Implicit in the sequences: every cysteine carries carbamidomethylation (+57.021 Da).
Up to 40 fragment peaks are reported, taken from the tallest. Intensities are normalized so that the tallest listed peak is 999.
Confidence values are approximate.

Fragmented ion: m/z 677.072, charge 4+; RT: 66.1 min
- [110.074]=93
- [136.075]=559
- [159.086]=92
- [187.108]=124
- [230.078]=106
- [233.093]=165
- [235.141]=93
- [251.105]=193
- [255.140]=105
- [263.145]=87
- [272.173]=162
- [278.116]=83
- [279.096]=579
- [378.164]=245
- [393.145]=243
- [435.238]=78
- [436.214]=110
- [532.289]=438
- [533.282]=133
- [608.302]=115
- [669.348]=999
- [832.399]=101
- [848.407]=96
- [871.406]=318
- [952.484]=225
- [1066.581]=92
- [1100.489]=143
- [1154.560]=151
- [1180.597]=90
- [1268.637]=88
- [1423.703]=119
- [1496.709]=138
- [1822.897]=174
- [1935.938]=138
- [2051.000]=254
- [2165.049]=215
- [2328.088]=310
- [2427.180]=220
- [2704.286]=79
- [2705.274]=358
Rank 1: YDVYNDLGEGRPILGGN[Deamidated]SDHPYPR (0.95)
Mods: deamidation on N17
Molecular formula: C119H173N33O40
Calculated monoisotopic mass: 2704.2518 Da
Explained intensity: 77%
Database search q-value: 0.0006
Observed mass: 2704.259 Da
Residues the ladder does not order: Y1-D2, D6-L7, G8-R11, P12-L14, G15-N17, S18-D19, P23-R24
Peak annotations: 272.173 (y2) | 435.238 (y3) | 532.289 (y4) | 669.348 (y5) | 871.406 (y7) | 436.214 (y7++) | 1100.489 (y10) | 1423.703 (y13) | 1822.897 (y17) | 608.302 (y17+++) | 2051.000 (y19) | 2165.049 (y20) | 2328.088 (y21) | 2427.180 (y22) | 279.096 (b2) | 378.164 (b3) | 255.140 (y2-NH3) | 251.105 (a2) | 2705.274 (prec) | 230.078 (internal-ND) | 278.116 (internal-YN) | 393.145 (internal-YND) | 110.074 (Imm-H) | 136.075 (Imm-Y)

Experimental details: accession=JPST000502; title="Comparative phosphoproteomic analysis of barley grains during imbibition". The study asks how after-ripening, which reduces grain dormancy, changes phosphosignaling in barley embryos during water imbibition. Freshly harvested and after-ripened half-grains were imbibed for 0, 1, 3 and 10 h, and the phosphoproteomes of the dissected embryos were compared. Protease used: trypsin. Run on TripleTOF 5600.